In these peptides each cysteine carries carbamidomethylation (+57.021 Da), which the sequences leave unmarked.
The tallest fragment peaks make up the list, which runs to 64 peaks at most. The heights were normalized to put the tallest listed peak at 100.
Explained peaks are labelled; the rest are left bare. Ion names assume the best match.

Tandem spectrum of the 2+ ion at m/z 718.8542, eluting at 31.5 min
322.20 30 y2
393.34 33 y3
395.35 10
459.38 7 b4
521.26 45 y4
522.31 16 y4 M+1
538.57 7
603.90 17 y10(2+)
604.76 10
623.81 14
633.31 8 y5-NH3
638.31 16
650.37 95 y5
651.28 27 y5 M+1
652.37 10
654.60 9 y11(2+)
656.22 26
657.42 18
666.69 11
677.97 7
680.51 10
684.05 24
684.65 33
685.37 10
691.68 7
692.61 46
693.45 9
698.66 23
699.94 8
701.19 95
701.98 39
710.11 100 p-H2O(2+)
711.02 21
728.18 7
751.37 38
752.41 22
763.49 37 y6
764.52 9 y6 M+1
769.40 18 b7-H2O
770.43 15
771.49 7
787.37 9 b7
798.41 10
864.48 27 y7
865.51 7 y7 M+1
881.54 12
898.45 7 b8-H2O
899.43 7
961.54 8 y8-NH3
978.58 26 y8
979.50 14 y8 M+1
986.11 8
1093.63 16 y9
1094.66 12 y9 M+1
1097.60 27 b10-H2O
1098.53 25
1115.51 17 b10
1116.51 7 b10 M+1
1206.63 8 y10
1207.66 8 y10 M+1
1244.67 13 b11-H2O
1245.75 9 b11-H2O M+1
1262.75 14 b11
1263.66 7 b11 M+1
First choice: ETLDNTIEQAFR
Conf.: firm
Matched intensity: 53%
Backbone bonds with an ion: 11 of 11
Organism: Eubacterium limosum
Measured neutral mass: 1435.694 Da
Order not shown by the fragments: none

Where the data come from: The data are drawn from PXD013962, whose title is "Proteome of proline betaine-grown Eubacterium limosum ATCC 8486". The analysed material came from Eubacterium limosum. The study asks which enzymes let the human gut acetogen Eubacterium limosum demethylate proline betaine to N-methyl proline. Cells grown on defined medium with proline betaine were profiled by proteomics, and the proteomes were compared with lactate-grown cells to find the proline betaine:tetrahydrofolate methyltransferase system. The sample: strain: ATCC 8486; material: cells; medium: defined medium with 50 mM proline betaine; treatment: growth substrate proline betaine. Protease used: trypsin. Run on Orbitrap Fusion. Fragments were measured at unit resolution, so match them within 0.5 m/z.